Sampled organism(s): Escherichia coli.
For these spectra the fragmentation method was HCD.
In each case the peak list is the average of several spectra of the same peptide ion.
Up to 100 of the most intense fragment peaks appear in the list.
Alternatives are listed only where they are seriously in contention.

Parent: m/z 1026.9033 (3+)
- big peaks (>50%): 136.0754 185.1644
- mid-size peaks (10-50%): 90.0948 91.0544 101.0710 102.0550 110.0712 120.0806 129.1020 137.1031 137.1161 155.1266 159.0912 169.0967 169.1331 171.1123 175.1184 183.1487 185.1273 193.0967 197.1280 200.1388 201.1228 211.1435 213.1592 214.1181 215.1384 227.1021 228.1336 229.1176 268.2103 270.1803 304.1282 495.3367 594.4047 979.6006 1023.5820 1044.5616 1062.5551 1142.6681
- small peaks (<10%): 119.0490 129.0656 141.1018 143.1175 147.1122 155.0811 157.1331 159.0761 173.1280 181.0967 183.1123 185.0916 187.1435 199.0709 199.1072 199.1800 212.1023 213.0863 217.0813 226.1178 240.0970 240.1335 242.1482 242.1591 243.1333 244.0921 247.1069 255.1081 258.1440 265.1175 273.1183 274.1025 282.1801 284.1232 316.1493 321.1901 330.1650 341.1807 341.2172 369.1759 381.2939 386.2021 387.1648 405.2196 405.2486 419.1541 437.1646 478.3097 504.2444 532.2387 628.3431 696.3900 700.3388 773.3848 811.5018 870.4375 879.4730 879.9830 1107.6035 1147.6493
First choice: VIGYTDLPGR(+10.01)LPTQSSQLYGTNLVNLLK(+8.01), probability 90%
Calculated mass: 3077.6880 Da
Matched intensity: 36%
Cleavages seen: 9 of 27
Organism: Escherichia coli
Order not fixed by the main ion series: V1-I2, Y4-L18, G20-L23
Interpreted peaks: 155.1266 y1+ | 268.2103 y2+ | 381.2939 y3+ | 495.3367 y4+ | 594.4047 y5+ | 979.6006 y9+ | 1142.6681 y10+ | 213.1592 b2+ | 270.1803 b3+ | 137.1161 y1-H2O+ | 478.3097 y4-NH3+ | 185.1644 a2+ | 255.1081 GTN-H2O internal | 273.1183 GTN internal | 321.1901 PGR(+10.01) internal | 330.1650 TDL internal | 341.2172 NLL internal | 386.2021 GTNL internal | 437.1646 GYTD internal | 101.0710 immonium Q | 136.0754 immonium Y